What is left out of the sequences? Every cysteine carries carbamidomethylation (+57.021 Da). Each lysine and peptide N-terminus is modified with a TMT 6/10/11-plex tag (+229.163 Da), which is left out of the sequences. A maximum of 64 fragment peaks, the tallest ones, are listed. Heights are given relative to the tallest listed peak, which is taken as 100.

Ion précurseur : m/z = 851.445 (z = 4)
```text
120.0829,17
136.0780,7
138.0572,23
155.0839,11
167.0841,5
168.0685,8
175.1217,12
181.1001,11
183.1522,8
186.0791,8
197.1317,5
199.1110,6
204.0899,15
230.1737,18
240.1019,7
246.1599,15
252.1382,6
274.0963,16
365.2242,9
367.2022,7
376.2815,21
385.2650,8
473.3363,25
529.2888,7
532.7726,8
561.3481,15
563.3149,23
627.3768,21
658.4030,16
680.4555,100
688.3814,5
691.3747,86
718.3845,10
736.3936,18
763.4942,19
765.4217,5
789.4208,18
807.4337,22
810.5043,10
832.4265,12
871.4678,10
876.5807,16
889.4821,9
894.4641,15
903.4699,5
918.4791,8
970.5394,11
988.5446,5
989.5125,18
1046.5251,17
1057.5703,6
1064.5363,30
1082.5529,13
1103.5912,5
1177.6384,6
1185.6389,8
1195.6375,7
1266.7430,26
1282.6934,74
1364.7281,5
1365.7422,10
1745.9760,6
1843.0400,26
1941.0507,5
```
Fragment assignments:
  175.1217 y1 +R
  246.1599 y2 +A
  688.3814 y6
  918.4791 y8 +TE
  989.5125 y9 +A
  1185.6389 y11 +PV
  1282.6934 y12 +P
  736.3936 b5
  807.4337 b6 +A
  894.4641 b7 +S
  1082.5529 b9 +TS
  1195.6375 b10 +L
  1365.7422 b12 +LG
  1745.9760 y17-H3PO4
  1843.0400 y18-H3PO4
  970.5394 y19-H3PO4 2+
  718.3845 b5-H2O
  789.4208 b6-H2O
  1064.5363 b9-H2O
  252.1382 GPP internal
  365.2242 LGPP internal
  120.0829 immonium F
  230.1737 whole tag
Candidates, best first:
1. NFSGTASTSLLGPPPGLLT(ph)PPVATELSQNAR	0.99
Chemical formula: C144[13C]4H242N38[15N]O50P
Theoretical neutral mass: 3401.7435 Da
Protein match: Cell cycle and apoptosis regulator protein 2 (CCAR2, Q8N163)
Protein positions: 17-47
Neutral mass: 3401.751 Da

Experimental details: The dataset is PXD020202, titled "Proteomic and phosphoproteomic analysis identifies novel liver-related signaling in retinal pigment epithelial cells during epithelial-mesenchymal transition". The biological source of the sample is Homo sapiens. Recorded for this sample: strain: hiPSC-derived retinal pigment epithelium (from IMR-90 fibroblast iPSCs); material: cells. The digestion used trypsin. The data come from Q Exactive. Fragment m/z values are singly charged equivalents where a charge could be assigned, and as recorded otherwise.